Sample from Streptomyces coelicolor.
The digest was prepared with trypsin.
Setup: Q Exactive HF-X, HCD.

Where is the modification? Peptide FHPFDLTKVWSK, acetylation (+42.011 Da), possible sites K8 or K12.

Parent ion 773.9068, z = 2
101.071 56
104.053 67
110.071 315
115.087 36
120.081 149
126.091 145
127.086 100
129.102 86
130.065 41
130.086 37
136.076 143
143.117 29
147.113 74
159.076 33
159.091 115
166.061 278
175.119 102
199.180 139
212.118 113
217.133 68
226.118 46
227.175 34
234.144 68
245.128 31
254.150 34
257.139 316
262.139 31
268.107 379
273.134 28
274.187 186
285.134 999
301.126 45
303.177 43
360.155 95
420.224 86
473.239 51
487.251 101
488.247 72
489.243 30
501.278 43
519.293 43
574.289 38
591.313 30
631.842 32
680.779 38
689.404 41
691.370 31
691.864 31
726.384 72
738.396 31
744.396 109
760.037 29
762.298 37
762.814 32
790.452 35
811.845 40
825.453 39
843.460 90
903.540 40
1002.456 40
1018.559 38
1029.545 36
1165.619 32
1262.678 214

On the basis of y1+ at 147.113, y2+ at 234.144 and y3+ at 420.224, the site that fits is K8, not K12. It is on K8, making the peptide FHPFDLTK(+42.01)VWSK.

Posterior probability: 0.99
Annotated peaks: 147.113 y1+ | 234.144 y2+ | 420.224 y3+ | 519.293 y4+ | 689.404 y5+ | 790.452 y6+ | 903.540 y7+ | 1018.559 y8+ | 1165.619 y9+ | 1262.678 y10+ | 631.842 y10++ | 285.134 b2+ | 129.102 y1-H2O+ | 130.086 y1-NH3+ | 501.278 y4-H2O+ | 691.370 y11-H2O++ | 691.864 y11-NH3++ | 257.139 a2+ | 217.133 internal PF-CO | 245.128 internal PF | 360.155 internal PFD | 473.239 internal PFDL | 574.289 internal PFDLT | 744.396 internal PFDLTK(+42.01) | 110.071 Imm-H | 120.081 Imm-F | 126.091 Imm-K(ac)-NH3 | 143.117 Imm-K(ac) | 159.091 Imm-W